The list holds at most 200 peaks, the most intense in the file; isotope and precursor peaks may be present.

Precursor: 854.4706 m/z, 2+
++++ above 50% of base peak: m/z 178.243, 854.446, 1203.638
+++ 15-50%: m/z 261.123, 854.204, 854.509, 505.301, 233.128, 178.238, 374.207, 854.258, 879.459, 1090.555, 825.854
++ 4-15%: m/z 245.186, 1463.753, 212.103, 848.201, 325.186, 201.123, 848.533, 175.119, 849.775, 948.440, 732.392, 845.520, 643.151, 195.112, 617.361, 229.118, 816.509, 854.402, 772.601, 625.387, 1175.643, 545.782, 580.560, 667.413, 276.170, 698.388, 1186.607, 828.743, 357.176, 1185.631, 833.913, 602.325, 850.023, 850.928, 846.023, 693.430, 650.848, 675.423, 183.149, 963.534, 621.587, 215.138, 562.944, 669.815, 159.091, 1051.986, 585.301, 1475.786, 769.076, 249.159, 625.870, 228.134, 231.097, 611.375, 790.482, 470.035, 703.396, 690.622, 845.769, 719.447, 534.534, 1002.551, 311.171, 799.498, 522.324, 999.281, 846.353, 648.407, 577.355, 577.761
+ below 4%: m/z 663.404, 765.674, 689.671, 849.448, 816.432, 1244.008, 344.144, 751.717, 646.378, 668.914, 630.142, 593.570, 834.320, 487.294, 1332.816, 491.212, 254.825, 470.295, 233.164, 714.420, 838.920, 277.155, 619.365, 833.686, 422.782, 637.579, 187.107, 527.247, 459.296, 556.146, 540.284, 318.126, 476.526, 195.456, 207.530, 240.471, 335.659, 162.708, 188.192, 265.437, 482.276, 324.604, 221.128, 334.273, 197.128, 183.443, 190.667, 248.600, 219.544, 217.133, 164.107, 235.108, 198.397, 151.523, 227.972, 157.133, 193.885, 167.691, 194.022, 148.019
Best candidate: FKLDLDFPNLPYLL (near certain)
Molecular formula: C85H126N16O21; Cleavages seen: 8 of 13; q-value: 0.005; Taxon: Homo sapiens; Order taken from the database: F1-K2, L3-L5, P8-N9
Marked peaks: 245.186 y2, 276.170 b2, 325.186 internal PNL, 344.144 internal DLD, 374.207 internal LPY, 470.295 internal KLDL, 487.294 y4-H2O, 491.212 internal DLDF, 505.301 y4, 545.782 b9²⁺, 585.301 internal PNLPY, 602.325 b10²⁺, 617.361 b5, 650.848 b11²⁺, 698.388 internal PNLPYL, 732.392 b6, 879.459 b7, 1090.555 b9, 1175.643 a10, 1185.631 b10-H2O, 1186.607 b10-NH3, 1203.638 b10, 1463.753 b12

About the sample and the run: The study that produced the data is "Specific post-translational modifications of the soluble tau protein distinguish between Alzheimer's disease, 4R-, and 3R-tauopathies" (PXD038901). Biological source: Homo sapiens. Sarkosyl fractionation of cortex; soluble tau immunoprecipitated (HJ8.7), insoluble pellet urea-solubilised; trypsin digestion; nanoLC C18, Orbitrap Fusion Lumos, DDA HCD for PTMs and SureQuant PRM with AQUA peptides for isoforms. Experimental condition: material: post mortem brain cortex. Proteolysis was carried out with trypsin. Fragmentation was carried out by HCD, with Orbitrap Fusion Lumos as the instrument.